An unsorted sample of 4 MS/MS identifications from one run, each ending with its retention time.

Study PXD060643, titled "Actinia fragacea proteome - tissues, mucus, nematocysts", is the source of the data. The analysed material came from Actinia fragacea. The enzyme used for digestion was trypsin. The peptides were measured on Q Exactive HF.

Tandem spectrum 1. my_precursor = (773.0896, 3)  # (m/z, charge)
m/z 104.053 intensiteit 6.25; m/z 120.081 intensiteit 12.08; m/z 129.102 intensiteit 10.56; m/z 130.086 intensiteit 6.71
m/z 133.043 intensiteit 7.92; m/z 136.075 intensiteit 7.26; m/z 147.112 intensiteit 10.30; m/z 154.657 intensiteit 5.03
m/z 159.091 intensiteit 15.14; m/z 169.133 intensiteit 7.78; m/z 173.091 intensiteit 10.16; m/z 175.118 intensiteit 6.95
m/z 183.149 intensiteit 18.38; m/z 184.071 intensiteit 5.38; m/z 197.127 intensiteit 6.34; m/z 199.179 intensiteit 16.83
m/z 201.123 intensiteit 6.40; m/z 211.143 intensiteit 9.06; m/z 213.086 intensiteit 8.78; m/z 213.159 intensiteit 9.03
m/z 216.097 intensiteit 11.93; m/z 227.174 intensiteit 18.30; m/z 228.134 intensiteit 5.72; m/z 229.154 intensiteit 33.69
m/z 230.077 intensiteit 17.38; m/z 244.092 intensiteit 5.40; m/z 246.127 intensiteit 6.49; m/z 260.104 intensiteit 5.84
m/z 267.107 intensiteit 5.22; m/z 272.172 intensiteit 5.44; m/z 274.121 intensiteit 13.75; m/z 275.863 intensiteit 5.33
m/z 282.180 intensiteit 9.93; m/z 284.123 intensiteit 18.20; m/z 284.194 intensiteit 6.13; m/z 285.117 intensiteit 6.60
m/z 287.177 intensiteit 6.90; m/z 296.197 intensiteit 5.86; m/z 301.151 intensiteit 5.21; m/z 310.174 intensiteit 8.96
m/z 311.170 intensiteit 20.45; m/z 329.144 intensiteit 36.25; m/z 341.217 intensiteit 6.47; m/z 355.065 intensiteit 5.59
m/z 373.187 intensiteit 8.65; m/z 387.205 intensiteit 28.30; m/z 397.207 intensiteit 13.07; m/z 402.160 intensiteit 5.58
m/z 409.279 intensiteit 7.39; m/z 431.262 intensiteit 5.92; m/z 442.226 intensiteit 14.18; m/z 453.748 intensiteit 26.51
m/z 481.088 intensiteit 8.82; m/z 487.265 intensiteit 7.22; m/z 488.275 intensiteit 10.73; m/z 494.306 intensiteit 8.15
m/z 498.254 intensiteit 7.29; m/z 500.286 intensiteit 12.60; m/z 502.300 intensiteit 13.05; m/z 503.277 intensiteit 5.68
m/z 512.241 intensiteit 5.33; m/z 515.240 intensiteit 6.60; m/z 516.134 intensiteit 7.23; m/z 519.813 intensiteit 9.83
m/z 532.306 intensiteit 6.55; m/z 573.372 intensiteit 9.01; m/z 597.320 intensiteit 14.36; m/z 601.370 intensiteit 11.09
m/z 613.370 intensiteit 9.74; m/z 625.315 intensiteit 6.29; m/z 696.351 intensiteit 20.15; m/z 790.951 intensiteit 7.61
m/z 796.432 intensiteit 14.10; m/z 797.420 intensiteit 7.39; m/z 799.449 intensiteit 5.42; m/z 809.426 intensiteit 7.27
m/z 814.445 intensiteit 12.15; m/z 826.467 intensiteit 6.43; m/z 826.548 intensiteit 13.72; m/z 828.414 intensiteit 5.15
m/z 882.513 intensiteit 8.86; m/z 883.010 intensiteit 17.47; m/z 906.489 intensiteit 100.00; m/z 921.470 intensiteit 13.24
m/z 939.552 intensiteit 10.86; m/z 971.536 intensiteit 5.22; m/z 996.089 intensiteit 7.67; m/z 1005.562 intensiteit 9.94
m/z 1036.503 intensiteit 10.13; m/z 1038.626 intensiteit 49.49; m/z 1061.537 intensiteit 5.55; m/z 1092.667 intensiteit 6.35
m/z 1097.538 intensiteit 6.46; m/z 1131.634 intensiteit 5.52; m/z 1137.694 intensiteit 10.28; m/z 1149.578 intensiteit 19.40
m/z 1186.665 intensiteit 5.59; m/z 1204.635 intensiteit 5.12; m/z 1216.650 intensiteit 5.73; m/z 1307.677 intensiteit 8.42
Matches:
- IIC[Carbamidomethyl]IISNPVNSTVPIASEVYK (prob. 99%)
Ions assigned: 129.102 -> y1-H2O+; 130.086 -> y1-NH3+; 133.043 -> immonium C(cam); 136.075 -> immonium Y; 147.112 -> y1+; 199.179 -> a2+; 227.174 -> b2+; 282.180 -> PIA internal; 301.151 -> VNS internal; 310.174 -> y2+; 311.170 -> NPV internal; 387.205 -> b3+; 453.748 -> y8++; 498.254 -> PIASE internal; 500.286 -> b4+; 503.277 -> y9++; 597.320 -> y11++; 613.370 -> b5+; 625.315 -> y5+; 696.351 -> y6+; 796.432 -> b7-H2O+; 797.420 -> b7-NH3+; 814.445 -> b7+; 906.489 -> y8+; 1005.562 -> y9+; 1307.677 -> y12+
tR = 68.7 min

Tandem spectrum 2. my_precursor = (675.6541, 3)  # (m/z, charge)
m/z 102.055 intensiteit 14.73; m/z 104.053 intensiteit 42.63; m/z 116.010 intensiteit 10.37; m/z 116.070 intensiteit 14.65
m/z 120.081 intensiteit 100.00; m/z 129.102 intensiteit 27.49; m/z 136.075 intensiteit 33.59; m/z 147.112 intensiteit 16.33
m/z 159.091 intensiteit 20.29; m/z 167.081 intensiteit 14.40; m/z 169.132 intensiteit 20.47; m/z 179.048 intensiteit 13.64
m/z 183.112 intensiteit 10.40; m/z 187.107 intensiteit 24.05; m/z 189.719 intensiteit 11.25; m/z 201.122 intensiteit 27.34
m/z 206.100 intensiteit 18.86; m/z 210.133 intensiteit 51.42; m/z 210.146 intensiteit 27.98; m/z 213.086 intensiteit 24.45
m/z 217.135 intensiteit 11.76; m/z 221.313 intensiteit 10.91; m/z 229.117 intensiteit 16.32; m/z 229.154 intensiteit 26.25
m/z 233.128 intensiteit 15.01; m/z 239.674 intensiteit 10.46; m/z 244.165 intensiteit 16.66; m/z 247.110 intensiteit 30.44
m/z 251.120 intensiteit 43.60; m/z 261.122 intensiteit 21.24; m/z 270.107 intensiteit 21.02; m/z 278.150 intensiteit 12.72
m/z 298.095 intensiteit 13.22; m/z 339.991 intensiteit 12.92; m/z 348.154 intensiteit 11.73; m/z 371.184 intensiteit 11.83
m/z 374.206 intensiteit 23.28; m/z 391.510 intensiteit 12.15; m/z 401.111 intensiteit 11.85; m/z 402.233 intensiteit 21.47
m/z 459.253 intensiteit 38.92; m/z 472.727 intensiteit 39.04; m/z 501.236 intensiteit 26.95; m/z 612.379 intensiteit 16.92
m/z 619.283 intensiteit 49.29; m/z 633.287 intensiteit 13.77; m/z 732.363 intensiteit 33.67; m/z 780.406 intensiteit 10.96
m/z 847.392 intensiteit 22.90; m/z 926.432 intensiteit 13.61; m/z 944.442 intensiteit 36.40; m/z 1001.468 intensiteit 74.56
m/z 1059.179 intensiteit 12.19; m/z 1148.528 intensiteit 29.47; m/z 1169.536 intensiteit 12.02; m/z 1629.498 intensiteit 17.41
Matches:
- GDSPYLIMFGPDIC[Carbamidomethyl]GPGTK (prob. 99%)
Ions assigned: 104.053 -> immonium M; 116.070 -> y2-NH3++; 120.081 -> immonium F; 129.102 -> y1-H2O+; 136.075 -> immonium Y; 147.112 -> y1+; 201.122 -> DI-CO internal; 213.086 -> PD internal; 229.117 -> DI internal; 233.128 -> PY-CO internal; 261.122 -> PY internal; 270.107 -> GPD internal; 348.154 -> SPY internal; 374.206 -> PYL internal; 402.233 -> y4+; 459.253 -> y5+; 472.727 -> y9++; 501.236 -> y10++; 619.283 -> y6+; 633.287 -> b6+; 732.363 -> y7+; 847.392 -> y8+; 926.432 -> y9-H2O+; 944.442 -> y9+; 1001.468 -> y10+; 1148.528 -> y11+
tR = 72.2 min

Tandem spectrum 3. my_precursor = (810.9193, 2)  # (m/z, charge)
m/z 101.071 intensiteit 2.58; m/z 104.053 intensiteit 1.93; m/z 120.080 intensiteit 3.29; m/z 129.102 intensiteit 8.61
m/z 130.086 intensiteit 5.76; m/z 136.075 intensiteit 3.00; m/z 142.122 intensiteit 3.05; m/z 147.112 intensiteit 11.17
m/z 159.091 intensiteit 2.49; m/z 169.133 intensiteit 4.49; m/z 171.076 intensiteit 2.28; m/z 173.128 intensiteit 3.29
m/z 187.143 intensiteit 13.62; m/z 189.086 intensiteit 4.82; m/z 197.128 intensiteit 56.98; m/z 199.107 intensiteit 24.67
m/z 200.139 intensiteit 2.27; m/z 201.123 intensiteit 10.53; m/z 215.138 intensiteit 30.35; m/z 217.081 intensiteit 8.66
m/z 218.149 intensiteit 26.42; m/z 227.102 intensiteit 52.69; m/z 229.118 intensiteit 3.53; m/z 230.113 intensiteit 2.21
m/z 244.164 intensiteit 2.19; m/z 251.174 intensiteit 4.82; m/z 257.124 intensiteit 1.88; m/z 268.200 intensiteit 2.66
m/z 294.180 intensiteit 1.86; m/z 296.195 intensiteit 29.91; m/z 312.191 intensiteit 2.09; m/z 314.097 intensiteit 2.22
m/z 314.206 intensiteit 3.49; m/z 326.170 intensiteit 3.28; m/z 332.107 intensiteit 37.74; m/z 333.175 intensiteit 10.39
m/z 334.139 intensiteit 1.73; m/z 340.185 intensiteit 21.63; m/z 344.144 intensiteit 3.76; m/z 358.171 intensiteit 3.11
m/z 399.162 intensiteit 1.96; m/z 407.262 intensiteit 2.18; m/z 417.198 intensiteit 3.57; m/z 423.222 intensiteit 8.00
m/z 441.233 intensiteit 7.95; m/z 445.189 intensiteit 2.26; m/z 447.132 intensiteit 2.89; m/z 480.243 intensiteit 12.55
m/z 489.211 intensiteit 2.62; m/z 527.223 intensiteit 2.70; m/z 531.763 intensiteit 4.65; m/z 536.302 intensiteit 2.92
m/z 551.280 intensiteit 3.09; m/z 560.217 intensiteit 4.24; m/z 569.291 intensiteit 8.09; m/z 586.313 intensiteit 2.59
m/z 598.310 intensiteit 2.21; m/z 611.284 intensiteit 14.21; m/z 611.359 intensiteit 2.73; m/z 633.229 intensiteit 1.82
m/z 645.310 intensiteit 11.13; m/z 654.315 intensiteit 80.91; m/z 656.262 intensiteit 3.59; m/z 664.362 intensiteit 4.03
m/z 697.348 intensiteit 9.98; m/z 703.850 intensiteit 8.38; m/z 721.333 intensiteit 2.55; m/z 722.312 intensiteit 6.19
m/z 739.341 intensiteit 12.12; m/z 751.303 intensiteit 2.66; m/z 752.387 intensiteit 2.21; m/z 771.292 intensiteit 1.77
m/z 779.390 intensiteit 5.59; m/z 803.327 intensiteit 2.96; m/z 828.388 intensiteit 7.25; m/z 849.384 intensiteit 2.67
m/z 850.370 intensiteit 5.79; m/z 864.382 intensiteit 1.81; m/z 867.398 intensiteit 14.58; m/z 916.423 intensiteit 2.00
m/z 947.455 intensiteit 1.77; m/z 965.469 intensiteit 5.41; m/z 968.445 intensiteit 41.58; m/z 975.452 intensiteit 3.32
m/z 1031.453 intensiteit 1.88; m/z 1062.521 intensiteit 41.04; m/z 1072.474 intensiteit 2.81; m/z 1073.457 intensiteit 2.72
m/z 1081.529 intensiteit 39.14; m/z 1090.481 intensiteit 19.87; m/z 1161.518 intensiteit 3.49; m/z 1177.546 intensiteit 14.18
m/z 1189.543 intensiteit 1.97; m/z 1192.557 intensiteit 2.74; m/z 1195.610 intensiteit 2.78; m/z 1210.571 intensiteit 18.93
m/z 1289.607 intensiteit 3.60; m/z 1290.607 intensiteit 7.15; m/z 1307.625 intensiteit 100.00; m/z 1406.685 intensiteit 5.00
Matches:
- LTVPELTQQMFDAK (prob. 99%)
Ions assigned: 101.071 -> immonium Q; 104.053 -> immonium M; 120.080 -> immonium F; 129.102 -> y1-H2O+; 130.086 -> y1-NH3+; 147.112 -> y1+; 187.143 -> a2+; 197.128 -> b2-H2O+; 199.107 -> PE-CO internal; 200.139 -> y2-H2O+; 201.123 -> y2-NH3+; 215.138 -> b2+; 218.149 -> y2+; 227.102 -> PE internal; 230.113 -> TQ internal; 257.124 -> QQ internal; 296.195 -> b3-H2O+; 314.206 -> b3+; 326.170 -> VPE internal; 333.175 -> y3+; 334.139 -> FDA internal; 340.185 -> PEL internal; 358.171 -> TQQ internal; 441.233 -> PELT internal; 480.243 -> y4+; 489.211 -> TQQM internal; 569.291 -> PELTQ internal; 611.284 -> y5+; 645.310 -> y11-H2O++; 654.315 -> y11++; 697.348 -> PELTQQ internal; 703.850 -> y12++; 721.333 -> y6-H2O+; 722.312 -> y6-NH3+; 739.341 -> y6+; 849.384 -> y7-H2O+; 850.370 -> y7-NH3+; 867.398 -> y7+; 968.445 -> y8+; 1081.529 -> y9+; 1192.557 -> y10-H2O+; 1210.571 -> y10+; 1289.607 -> y11-H2O+; 1290.607 -> y11-NH3+; 1307.625 -> y11+; 1406.685 -> y12+
tR = 66.6 min

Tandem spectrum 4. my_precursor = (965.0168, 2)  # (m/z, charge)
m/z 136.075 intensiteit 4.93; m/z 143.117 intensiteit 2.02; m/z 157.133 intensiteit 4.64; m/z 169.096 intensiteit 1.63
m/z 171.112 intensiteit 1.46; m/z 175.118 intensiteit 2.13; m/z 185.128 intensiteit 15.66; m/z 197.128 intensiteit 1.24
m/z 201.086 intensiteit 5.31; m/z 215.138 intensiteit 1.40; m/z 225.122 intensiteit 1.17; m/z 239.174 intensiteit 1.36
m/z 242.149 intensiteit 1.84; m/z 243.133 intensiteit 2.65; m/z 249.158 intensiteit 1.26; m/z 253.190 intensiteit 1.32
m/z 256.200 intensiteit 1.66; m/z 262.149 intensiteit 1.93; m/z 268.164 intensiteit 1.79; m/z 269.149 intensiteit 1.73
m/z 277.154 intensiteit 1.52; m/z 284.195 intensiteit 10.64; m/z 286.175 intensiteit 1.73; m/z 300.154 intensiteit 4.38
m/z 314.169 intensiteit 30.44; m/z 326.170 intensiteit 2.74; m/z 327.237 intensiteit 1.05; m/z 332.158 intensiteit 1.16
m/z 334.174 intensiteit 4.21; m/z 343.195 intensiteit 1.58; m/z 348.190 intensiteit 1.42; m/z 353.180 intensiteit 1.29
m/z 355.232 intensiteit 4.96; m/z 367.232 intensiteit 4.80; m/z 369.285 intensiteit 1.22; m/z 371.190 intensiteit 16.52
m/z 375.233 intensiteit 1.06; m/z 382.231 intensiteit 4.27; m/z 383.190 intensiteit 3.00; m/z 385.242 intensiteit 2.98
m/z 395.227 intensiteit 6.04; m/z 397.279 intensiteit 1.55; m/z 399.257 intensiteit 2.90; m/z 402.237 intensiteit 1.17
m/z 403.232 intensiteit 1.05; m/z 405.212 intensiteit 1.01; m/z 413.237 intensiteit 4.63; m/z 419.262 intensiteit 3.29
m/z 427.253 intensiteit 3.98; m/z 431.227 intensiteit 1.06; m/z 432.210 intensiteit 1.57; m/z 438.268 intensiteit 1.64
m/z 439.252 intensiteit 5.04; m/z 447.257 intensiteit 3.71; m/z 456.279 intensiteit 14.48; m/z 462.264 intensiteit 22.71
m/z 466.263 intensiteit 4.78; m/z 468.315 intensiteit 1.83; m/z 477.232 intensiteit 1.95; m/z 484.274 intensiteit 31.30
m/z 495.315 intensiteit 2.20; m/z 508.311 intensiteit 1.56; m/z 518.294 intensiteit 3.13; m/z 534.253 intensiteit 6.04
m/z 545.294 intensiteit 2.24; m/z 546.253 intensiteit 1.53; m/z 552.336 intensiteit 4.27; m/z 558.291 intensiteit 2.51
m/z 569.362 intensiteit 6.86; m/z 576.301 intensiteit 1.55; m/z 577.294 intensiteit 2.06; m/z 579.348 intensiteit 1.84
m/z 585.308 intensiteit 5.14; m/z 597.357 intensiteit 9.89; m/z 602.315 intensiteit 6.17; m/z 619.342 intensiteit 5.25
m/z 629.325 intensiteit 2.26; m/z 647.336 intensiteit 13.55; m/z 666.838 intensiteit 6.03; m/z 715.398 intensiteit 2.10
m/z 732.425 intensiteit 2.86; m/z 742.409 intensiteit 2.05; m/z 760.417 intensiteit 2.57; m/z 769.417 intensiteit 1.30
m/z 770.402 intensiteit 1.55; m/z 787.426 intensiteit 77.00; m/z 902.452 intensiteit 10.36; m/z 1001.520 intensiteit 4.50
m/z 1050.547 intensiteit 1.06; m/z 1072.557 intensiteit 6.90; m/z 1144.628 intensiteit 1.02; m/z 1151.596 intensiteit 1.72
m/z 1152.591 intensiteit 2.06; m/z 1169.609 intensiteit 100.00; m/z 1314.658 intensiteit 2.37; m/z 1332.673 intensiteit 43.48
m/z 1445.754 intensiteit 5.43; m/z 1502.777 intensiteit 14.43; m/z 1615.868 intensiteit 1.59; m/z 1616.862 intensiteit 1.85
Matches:
- IAELGIYPAVDPLDSISR (prob. 99%)
Ions assigned: 136.075 -> immonium Y; 143.117 -> LG-CO internal; 157.133 -> a2+; 169.096 -> PA internal; 171.112 -> LG internal; 175.118 -> y1+; 185.128 -> b2+; 201.086 -> AE internal; 215.138 -> EL-CO internal; 225.122 -> EL-H2O internal; 243.133 -> EL internal; 249.158 -> IY-CO internal; 262.149 -> y2+; 268.164 -> PAV internal; 277.154 -> IY internal; 284.195 -> LGI internal; 286.175 -> a3+; 300.154 -> ELG internal; 314.169 -> b3+; 326.170 -> DPL internal; 332.158 -> YPA internal; 334.174 -> GIY internal; 371.190 -> AELG internal; 375.233 -> y3+; 383.190 -> PAVD internal; 399.257 -> a4+; 413.237 -> ELGI internal; 427.253 -> b4+; 431.227 -> GIYP internal; 447.257 -> LGIY internal; 456.279 -> a5+; 462.264 -> y4+; 466.263 -> b5-H2O+; 484.274 -> b5+; 569.362 -> a6+; 576.301 -> y11-H2O++; 577.294 -> y5+; 579.348 -> b6-H2O+; 585.308 -> y11++; 597.357 -> b6+; 666.838 -> y12++; 732.425 -> a7+; 742.409 -> b7-H2O+; 760.417 -> b7+; 769.417 -> y7-H2O+; 770.402 -> y7-NH3+; 787.426 -> y7+; 902.452 -> y8+; 1001.520 -> y9+; 1072.557 -> y10+; 1151.596 -> y11-H2O+; 1152.591 -> y11-NH3+; 1169.609 -> y11+; 1314.658 -> y12-H2O+; 1332.673 -> y12+; 1445.754 -> y13+; 1502.777 -> y14+; 1615.868 -> y15+; 1616.862 -> y15+ M+1
tR = 74.1 min